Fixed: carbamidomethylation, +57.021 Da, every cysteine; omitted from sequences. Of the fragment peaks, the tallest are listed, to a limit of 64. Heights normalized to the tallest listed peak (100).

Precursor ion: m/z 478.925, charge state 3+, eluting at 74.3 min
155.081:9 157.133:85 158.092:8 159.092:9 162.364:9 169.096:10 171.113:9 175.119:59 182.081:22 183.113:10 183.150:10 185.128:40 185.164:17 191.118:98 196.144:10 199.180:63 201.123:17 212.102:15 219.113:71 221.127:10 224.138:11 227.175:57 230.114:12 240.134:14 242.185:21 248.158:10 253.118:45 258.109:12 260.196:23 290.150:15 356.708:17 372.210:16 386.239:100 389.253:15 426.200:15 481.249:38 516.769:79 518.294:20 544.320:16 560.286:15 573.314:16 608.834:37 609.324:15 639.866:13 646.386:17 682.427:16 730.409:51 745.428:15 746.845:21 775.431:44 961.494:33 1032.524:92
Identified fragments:
mz,ion
175.119,y1
389.253,y3
518.294,y4
646.386,y5
775.431,y6
961.494,y8
481.249,y8++
1032.524,y9
516.769,y9++
573.314,y10++
608.834,y11++
219.113,b2
290.150,b3
158.092,y1-NH3
191.118,a2
157.133,AI-CO internal
185.128,AI internal
258.109,AGE internal
Peptide candidates:
* FAAIAGEEKEITR (very strong)
Mods: none; Elemental formula: C63H103N17O21; Precursor neutral mass: 1433.753 Da; Order not shown by the fragments: F1-A2, G6-E7, I11-T12

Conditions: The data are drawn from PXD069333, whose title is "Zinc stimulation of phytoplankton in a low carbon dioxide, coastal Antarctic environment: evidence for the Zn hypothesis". Proteins were cut into peptides with trypsin. The data come from Orbitrap Fusion.